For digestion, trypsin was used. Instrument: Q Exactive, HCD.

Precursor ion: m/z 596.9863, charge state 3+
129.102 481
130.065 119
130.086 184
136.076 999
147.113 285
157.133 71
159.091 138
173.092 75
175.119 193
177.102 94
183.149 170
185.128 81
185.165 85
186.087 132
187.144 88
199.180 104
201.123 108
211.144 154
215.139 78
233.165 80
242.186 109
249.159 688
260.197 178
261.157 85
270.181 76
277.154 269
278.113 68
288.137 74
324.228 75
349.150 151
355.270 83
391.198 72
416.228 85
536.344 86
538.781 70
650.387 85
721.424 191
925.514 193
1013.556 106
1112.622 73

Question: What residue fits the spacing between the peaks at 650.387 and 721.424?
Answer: Difference 71.037, in line with alanine (A) (residue mass 71.037).

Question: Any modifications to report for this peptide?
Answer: No, none to report.

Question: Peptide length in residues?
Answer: Residues: 16.

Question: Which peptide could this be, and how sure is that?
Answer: YIVGMATQGFANYILK (confidence 0.99)

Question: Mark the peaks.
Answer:
147.113 y1 +K
260.197 y2 +L
187.144 y3++ +I
536.344 y4 +Y
650.387 y5 +N
721.424 y6 +A
925.514 y8 +GF
277.154 b2 +YI
129.102 y1-H2O
130.086 y1-NH3
242.186 y2-H2O
355.270 y3-H2O
249.159 a2
173.092 internal AT
186.087 internal QG
270.181 internal IVG
278.113 internal NY
288.137 internal VGM
349.150 internal ANY
391.198 internal NYI
136.076 immonium Y

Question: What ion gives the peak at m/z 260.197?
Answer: That's y2 at m/z 260.197, in other words the last 2 residues (LK), charge 1+.

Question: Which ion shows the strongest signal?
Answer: It is immonium Y at m/z 136.076: the immonium ion of tyrosine.